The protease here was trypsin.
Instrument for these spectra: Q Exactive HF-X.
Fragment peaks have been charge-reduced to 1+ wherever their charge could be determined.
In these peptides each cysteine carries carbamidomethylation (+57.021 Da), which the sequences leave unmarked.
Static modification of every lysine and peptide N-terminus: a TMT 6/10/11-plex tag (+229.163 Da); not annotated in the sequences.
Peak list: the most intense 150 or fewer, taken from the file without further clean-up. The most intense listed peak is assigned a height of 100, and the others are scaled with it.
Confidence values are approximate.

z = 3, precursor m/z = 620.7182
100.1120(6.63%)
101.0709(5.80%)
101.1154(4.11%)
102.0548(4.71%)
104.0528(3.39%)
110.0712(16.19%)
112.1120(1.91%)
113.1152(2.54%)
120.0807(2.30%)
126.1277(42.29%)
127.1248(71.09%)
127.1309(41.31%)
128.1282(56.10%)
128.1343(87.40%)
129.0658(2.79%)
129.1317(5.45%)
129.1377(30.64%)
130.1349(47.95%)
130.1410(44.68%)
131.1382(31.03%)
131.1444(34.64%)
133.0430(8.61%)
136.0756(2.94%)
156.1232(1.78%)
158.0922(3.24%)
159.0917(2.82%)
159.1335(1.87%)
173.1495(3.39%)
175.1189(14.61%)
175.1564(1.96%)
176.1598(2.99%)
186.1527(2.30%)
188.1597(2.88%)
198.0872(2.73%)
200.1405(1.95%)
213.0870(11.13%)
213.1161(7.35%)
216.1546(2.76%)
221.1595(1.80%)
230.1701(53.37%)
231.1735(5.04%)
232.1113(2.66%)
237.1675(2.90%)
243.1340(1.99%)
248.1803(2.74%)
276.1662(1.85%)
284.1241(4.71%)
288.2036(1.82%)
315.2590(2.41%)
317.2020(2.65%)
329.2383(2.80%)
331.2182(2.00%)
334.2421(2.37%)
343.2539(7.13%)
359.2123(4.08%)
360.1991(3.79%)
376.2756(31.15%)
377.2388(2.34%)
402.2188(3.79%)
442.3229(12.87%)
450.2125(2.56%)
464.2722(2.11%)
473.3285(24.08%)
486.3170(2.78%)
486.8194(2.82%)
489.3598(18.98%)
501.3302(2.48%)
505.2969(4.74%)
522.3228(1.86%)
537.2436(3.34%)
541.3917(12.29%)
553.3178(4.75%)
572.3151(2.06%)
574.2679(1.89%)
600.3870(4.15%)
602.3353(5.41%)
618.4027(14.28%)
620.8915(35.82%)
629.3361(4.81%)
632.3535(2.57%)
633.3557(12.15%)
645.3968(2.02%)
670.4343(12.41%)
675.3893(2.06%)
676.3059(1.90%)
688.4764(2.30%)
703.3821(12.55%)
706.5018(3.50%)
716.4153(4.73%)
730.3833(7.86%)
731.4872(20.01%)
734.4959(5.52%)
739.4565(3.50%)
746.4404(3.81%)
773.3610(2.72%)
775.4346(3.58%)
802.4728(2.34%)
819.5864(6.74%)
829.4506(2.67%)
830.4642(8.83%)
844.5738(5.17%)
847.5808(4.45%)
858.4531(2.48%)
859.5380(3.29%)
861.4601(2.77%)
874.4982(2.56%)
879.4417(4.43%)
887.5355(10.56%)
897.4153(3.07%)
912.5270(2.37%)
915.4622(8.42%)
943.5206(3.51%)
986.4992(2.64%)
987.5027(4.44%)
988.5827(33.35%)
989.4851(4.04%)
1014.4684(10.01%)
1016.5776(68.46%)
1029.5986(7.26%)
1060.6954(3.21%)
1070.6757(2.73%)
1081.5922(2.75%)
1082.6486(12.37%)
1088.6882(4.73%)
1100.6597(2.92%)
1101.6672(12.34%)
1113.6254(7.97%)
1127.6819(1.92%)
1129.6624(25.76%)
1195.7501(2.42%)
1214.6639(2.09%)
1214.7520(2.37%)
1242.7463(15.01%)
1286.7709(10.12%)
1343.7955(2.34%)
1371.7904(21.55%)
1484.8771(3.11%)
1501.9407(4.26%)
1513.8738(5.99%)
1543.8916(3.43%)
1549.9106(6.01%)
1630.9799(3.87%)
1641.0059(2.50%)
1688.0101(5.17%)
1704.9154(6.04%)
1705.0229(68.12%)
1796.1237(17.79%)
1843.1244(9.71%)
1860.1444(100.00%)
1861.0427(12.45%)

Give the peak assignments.
y1 +K	376.2756
y2 +L	489.3598
y3 +E	618.4027
y4 +L	731.4872
y5 +I	844.5738
y9	1501.9407
b1 +E	359.2123
b4 +KGN	887.5355
b5 +E	1016.5776
b6 +I	1129.6624
b7 +L	1242.7463
b8 +E	1371.7904
b9 +L	1484.8771
y3-H2O	600.3870
a1	331.2182
a2	688.4764
a4	859.5380
a5	988.5827
a6	1101.6672
a7	1214.7520
a8	1343.7955
precursor	1860.1444
imm E	102.0548
whole tag	230.1701
reporter	126.1277
reporter	127.1248
reporter	127.1309
reporter	128.1282
reporter	128.1343
reporter	129.1317
reporter	129.1377
reporter	130.1349
reporter	130.1410
reporter	131.1382
reporter	131.1444
whole tag isotope	231.1735

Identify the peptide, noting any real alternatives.
EKGNEILELK
Match confidence: very strong

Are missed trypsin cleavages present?
Cleavage was missed after K2, for a total of 1.

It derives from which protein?
Nucleoprotein TPR (TPR, P12270), residues 214 to 223.

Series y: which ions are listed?
y1, y2, y3, y4, y5 and y9.

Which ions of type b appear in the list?
b1, b4, b5, b6, b7, b8 and b9.